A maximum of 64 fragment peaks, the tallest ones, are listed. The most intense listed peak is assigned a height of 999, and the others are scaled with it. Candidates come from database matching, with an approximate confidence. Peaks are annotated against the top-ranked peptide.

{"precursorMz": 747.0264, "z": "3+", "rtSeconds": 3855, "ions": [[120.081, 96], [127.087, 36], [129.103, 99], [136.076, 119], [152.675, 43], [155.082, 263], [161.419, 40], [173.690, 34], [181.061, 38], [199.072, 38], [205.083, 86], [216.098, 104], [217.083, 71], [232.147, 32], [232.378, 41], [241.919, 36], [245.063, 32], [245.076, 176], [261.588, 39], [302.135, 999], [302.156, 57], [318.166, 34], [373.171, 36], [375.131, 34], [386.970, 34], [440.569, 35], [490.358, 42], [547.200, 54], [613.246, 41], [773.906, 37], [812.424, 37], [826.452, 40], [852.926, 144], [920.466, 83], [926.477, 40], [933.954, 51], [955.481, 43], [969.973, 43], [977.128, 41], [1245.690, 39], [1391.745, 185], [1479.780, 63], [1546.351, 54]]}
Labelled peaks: 120.081 = immonium F, 127.087 = int(PG-28), 136.076 = immonium Y, 155.082 = int(PG), 205.083 = y2, 216.098 = int(SQ), 217.083 = a2, 245.076 = b2, 302.135 = y3, 373.171 = y4, 547.200 = b5, 933.954 = b17^2+
Interpretation: DESQSPTTRKAGLAFNYAPGE 90%
Modifications: none; Explained intensity: 57%; Order not shown by the fragments: D1-E2, S3-S5, P6-Y17, G20-E21

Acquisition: The sample comes from Trichoplusia ni. The sample: strain: High Five cells; material: purified recombinant human UBR4/KCMF1/CALM1 complex with copurified insect proteins; extract: HisTrap affinity and size-exclusion purification. The enzyme used for digestion was Asp-N. Note that the data were acquired on Orbitrap Exploris 480 with HCD fragmentation.